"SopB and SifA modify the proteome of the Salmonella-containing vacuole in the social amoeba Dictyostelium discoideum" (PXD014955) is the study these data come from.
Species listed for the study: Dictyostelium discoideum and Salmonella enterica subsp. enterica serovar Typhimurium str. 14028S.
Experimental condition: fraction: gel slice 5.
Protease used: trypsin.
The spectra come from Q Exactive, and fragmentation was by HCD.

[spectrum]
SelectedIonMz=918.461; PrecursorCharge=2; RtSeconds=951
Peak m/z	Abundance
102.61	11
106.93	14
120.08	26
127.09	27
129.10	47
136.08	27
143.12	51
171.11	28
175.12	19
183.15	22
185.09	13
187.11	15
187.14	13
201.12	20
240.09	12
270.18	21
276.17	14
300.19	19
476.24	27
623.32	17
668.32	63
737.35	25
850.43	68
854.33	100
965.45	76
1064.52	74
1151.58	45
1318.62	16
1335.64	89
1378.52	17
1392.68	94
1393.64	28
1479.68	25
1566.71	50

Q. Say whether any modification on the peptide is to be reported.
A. Nope.

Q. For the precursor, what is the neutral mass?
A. Result 1834.907 Da; calc: (m/z − 1.00728) × 2.

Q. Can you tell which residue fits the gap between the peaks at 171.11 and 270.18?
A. Difference 99.07, in line with valine (V) (residue mass 99.07).

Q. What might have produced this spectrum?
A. GLVSSGPSSVDLNFETAR (prob. 99%)

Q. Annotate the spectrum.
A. 1392.68 -> y13, 1335.64 -> y12, 965.45 -> y8, 1064.52 -> y9, 850.43 -> y7, 668.32 -> y12(2+), 143.12 -> a2, 1566.71 -> y15, 1151.58 -> y10, 171.11 -> b2, 476.24 -> y4, 120.08 -> immonium F, 1479.68 -> y14, 737.35 -> y6, 270.18 -> b3, 175.12 -> y1, 300.19 -> internal LVS, 623.32 -> y5, 1318.62 -> y12-NH3, 187.11 -> internal VS, 185.09 -> internal PS

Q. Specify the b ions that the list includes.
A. b2 and b3.